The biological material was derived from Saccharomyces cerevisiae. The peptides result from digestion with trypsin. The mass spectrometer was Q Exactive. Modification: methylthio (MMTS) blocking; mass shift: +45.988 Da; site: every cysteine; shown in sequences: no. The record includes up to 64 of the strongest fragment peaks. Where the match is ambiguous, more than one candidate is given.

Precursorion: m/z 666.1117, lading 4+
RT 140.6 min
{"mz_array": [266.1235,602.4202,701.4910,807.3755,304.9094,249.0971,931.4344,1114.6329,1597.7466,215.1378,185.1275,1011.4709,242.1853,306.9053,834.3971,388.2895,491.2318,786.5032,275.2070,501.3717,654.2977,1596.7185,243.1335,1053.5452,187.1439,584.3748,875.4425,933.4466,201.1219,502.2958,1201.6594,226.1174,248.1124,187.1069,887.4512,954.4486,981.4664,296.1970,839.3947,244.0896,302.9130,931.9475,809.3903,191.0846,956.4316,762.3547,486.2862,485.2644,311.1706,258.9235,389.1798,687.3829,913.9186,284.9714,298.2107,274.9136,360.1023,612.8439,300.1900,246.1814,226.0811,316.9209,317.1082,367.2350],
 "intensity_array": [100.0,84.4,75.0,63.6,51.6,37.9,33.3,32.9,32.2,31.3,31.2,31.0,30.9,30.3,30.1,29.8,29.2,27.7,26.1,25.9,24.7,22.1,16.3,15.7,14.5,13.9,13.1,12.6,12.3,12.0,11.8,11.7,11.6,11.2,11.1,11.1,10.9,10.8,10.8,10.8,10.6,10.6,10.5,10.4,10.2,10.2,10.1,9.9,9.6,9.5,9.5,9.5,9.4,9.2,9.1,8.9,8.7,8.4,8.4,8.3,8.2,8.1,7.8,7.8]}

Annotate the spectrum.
[(275.2070, "y2"), (388.2895, "y3"), (501.3717, "y4"), (602.4202, "y5"), (701.4910, "y6"), (266.1235, "b2"), (491.2318, "b4"), (654.2977, "b5"), (809.3903, "b14²⁺"), (931.4344, "b16²⁺"), (248.1124, "b2-H2O"), (249.0971, "b2-NH3"), (300.1900, "internal VVT"), (360.1023, "internal DED"), (389.1798, "internal PQY")]

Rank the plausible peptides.
HQPQYVGLSHILEDEDVVTILKK
Match probability: 0.99
Other possibilities: none close

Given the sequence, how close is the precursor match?
Theory gives m/z 666.1116; the error is then +0.1 ppm.